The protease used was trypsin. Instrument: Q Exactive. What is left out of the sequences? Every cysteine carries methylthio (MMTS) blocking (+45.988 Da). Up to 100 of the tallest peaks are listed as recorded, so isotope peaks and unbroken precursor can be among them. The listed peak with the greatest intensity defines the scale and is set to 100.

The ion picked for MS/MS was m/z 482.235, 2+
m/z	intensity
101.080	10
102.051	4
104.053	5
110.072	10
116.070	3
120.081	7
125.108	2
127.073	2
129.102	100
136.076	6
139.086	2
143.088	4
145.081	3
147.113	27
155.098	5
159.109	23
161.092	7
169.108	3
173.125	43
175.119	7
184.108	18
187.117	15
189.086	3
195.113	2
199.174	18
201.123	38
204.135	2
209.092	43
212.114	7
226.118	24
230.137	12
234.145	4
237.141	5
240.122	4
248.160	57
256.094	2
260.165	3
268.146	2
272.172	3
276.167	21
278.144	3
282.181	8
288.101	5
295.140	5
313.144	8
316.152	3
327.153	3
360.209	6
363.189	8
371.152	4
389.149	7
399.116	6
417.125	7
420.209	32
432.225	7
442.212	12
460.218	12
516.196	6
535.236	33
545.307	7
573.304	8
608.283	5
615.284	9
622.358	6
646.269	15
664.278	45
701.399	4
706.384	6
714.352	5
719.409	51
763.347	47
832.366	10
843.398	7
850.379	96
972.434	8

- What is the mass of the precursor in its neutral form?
  962.455 Da, the result of (m/z minus 1.00728) times 2.

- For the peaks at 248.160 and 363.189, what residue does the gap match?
  gap=115.029; residue=aspartate (D); residue mass=115.027

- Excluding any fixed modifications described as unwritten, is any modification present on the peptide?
  Nope.

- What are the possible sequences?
  ISVEDGDTK
Posterior probability: 0.99

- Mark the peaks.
  y1-H2O at 129.102 | y8 at 850.379 | y2 at 248.160 | y7 at 763.347 | y6 at 664.278 | b2 at 201.123 | y5 at 535.236 | y4 at 420.209 | y1 at 147.113 | y6-H2O at 646.269 | y8-H2O at 832.366 | b3-H2O at 282.181 | y3 at 363.189 | int(EDGD) at 417.125 | int(SVE) at 316.152
Probably mixed in: LIDKEEVSHDTR/3 at m/z 481.25, with y1 at 175.119 | y2 at 276.167 | y5 at 615.284 | y6 at 714.352 | y7 at 843.398 | y8 at 972.434